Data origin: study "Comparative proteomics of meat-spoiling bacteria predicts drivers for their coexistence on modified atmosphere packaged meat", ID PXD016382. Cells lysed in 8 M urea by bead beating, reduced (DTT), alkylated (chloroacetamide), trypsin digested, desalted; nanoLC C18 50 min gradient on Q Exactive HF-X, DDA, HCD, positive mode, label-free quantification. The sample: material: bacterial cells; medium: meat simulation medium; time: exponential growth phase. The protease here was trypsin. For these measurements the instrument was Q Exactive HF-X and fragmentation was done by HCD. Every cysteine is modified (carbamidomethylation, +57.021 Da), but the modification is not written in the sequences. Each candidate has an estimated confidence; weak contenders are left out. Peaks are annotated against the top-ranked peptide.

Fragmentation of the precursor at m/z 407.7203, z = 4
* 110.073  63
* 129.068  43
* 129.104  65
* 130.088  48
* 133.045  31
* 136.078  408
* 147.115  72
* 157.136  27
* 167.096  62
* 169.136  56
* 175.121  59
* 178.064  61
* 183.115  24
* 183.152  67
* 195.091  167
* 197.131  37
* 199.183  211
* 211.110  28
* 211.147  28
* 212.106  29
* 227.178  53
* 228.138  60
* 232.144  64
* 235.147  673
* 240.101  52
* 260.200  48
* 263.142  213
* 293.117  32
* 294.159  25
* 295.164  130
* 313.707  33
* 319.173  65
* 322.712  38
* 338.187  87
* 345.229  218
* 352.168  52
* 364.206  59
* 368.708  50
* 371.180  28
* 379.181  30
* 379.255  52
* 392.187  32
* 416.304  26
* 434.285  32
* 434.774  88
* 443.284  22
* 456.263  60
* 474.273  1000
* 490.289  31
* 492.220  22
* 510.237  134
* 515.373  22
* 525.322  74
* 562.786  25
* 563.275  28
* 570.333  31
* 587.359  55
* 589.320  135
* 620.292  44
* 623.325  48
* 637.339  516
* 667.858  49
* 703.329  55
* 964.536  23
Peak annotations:
147.115 y1
260.200 y2
964.536 y8
562.786 y9^2
667.858 y11^2
294.159 b3
130.088 y1-NH3
368.708 y6-NH3^2
129.104 a2
110.073 imm. H
133.045 imm. C(cam)
Top candidate: VGHPICPNHNIEIK (high, 90%)
Precursor mass error: +13.5 ppm; Share of listed intensity explained: 8%; Bonds covered: 5 of 13; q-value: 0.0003; Protein match: UvrABC system protein A (uvrA, A0A2X0SCH9); Protein positions: 118-131; Organism: Brochothrix thermosphacta; Residues whose order the peaks leave open: V1-H3, P4-I5, P7-E12